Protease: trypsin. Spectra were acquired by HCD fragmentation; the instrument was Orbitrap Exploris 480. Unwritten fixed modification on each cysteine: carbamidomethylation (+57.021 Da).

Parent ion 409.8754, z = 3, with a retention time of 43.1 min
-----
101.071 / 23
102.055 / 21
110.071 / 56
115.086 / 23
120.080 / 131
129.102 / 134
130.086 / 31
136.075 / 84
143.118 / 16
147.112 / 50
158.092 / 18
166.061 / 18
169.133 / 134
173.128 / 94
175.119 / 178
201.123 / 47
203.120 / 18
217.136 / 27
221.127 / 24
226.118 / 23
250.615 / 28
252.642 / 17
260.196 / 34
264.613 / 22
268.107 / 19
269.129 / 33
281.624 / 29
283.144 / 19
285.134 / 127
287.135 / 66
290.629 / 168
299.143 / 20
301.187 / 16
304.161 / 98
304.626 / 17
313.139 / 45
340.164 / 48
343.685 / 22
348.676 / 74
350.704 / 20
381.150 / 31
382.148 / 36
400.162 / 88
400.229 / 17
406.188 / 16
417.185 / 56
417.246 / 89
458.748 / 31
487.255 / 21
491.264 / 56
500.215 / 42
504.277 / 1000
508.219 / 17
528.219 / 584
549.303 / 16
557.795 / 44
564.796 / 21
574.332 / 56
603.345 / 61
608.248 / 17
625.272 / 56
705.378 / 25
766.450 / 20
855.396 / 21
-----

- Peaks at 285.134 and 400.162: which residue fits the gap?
  A residue mass of 115.027, that of aspartate (D), matches the observed gap of 115.028.

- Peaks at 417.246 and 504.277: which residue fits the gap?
  Gap 87.031: serine (S), residue mass 87.032.

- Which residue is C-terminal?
  That is arginine (R).

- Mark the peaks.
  {"y1 +R": 175.119, "y2 +E": 304.161, "y3 +I": 417.246, "y4 +S": 504.277, "y4^2+": 252.642, "y5 +V": 603.345, "y6^2+ +P": 350.704, "b2 +FH": 285.134, "b3 +D": 400.162, "b4 +Q": 528.219, "b4^2+": 264.613, "b5 +P": 625.272, "b5^2+": 313.139, "b7^2+ +VS": 406.188, "y1-NH3": 158.092, "y2-NH3": 287.135, "y4-NH3": 487.255, "b3-H2O": 382.148, "b5-NH3": 608.248, "b5-NH3^2+": 304.626, "SI-CO internal": 173.128, "SI internal": 201.123, "QP internal": 226.118, "HDQ internal": 381.150, "immonium Q": 101.071, "immonium E": 102.055, "immonium H": 110.071, "immonium F": 120.080}

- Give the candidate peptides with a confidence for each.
  FHDQPVSIER
ID confidence: very high, 99%

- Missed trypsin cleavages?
  Zero missed sites.

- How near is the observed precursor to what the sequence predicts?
  Theoretical m/z 409.8754; mass error 0.0 ppm.

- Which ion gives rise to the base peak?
  What appears at m/z 504.277 is y4, namely the last 4 residues (SIER), charge 1+.